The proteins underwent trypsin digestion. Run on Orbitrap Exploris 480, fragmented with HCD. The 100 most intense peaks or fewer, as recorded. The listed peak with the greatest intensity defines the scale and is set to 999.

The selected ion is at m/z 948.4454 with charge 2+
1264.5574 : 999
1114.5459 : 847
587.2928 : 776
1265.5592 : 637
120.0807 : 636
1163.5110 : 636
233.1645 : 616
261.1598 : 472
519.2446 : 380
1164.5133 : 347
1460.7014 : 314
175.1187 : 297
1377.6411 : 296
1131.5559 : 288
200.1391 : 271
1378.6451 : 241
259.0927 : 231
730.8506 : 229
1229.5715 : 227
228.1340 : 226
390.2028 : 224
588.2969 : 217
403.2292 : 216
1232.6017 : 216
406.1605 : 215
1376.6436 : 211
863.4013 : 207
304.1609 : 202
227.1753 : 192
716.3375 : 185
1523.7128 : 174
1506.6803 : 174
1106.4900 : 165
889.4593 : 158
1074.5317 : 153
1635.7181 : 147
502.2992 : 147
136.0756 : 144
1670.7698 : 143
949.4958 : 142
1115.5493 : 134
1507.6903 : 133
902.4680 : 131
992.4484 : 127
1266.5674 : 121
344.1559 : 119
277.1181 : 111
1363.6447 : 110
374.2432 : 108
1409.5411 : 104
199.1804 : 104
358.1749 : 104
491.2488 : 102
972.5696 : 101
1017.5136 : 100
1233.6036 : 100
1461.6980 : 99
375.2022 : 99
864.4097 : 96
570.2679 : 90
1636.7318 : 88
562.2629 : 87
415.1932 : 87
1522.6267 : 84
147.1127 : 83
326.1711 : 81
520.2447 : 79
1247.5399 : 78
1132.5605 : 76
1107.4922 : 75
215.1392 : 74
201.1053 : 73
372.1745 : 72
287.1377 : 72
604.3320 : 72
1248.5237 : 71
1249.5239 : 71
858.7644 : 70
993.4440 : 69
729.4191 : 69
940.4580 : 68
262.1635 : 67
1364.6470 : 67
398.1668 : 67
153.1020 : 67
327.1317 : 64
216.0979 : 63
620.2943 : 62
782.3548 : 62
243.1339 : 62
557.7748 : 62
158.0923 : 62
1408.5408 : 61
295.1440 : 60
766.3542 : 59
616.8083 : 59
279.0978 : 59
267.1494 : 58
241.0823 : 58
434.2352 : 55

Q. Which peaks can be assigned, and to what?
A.
175.12 → y1 +R
304.16 → y2 +E
587.29 → y4 +PW
716.34 → y5 +E
863.40 → y6 +F
992.45 → y7 +E
1106.49 → y8 +N
1163.51 → y9 +G
1264.56 → y10 +T
1377.64 → y11 +I
1506.68 → y12 +E
1635.72 → y13 +E
261.16 → b2 +LF
390.20 → b3 +E
519.24 → b4 +E
158.09 → y1-NH3
287.14 → y2-NH3
570.27 → y4-NH3
1247.54 → y10-NH3
233.16 → a2
491.25 → a4
215.14 → internal IT
241.08 → internal EE-H2O
243.13 → internal EI
259.09 → internal EE
277.12 → internal FE
372.17 → internal EEI
406.16 → internal FEE
120.08 → immonium F
262.16 → b2 13C
520.24 → b4 13C
588.30 → y4 13C
864.41 → y6 13C
993.44 → y7 13C
1107.49 → y8 13C
1164.51 → y9 13C
1265.56 → y10 13C
1266.57 → y10 13C2
1378.65 → y11 13C
1507.69 → y12 13C
1636.73 → y13 13C

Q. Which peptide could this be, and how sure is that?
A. LFEEITGNEFEPWER
Assignment confidence: 0.99
Runners-up: none found

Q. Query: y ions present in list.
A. y1, y2, y4, y5, y6, y7, y8, y9, y10, y11, y12 and y13.

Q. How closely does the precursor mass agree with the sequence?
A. The calculated value is m/z 948.4441, and the resulting error is +1.3 ppm.